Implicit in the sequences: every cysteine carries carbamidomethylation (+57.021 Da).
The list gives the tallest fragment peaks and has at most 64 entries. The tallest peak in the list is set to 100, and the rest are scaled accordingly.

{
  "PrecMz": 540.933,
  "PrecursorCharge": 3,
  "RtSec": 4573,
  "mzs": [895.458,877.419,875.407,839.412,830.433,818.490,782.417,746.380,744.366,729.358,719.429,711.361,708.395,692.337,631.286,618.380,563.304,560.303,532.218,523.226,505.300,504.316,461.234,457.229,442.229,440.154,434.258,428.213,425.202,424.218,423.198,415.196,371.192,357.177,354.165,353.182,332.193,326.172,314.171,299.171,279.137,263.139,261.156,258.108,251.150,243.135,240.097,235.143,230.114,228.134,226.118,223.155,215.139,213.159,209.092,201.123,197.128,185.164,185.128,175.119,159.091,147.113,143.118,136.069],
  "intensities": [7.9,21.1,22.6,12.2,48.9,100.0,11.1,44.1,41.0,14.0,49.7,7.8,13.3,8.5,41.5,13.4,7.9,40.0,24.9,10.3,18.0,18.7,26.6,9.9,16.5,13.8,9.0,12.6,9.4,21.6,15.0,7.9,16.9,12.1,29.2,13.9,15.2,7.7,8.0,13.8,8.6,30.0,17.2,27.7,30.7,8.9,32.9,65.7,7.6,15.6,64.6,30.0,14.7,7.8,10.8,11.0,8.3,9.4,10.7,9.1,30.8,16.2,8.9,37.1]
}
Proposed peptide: KCNEVLMWVEANK
Confidence: very high
Elemental formula: C70H113N19O21S2
Calculated mass: 1619.7800 Da
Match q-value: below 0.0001
Source protein: Uncharacterized protein (g.27094, A0A1B6F5Q6)
Position in protein: 572-584
Measured neutral mass: 1619.777 Da
Order taken from the database: K1-E4
Explained peaks:
- 147.113: y1+
- 261.156: y2+
- 332.193: y3+
- 461.234: y4+
- 560.303: y5+
- 746.380: y6+
- 877.419: y7+
- 532.218: b4+
- 631.286: b5+
- 744.366: b6+
- 875.407: b7+
- 729.358: y6-NH3+
- 415.196: int. WVE
- 159.091: immonium W

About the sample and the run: Conditions of this sample: organism: Cuerna striata; material: spermatostyles (pooled from several males); extract: SDS-PAGE gel slice, in-gel tryptic digest; fraction: gel slice 2. Enzyme used for proteolysis: trypsin. MS used: Orbitrap Fusion Lumos.